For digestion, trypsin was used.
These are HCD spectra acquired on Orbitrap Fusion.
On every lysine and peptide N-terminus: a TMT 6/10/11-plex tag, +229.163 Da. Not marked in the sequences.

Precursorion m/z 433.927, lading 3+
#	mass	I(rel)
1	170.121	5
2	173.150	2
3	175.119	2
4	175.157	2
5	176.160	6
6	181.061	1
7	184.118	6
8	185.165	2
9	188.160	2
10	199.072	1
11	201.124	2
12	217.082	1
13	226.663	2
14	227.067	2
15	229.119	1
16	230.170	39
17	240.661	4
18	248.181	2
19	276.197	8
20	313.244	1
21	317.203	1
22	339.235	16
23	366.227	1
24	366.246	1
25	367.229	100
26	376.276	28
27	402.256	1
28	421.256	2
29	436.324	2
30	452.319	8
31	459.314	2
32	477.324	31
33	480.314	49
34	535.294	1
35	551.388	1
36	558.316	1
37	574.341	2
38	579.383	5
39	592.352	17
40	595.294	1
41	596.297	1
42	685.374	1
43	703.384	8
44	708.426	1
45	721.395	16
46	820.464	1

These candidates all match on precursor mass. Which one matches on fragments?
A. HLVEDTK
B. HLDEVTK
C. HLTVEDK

Answer: A (HLVEDTK).

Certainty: almost certain, 99%
Fragment annotation: 184.118 b1^2+ | 199.072 int(DT-H2O) | 201.124 int(VE-CO) | 217.082 int(DT) | 229.119 int(VE) | 230.170 tag ion | 240.661 b2^2+ | 339.235 a1 | 367.229 b1 | 376.276 y1 | 452.319 a2 | 459.314 y2-H2O | 477.324 y2 | 480.314 b2 | 551.388 a3 | 574.341 y3-H2O | 579.383 b3 | 592.352 y3 | 703.384 y4-H2O | 708.426 b4 | 721.395 y4 | 820.464 y5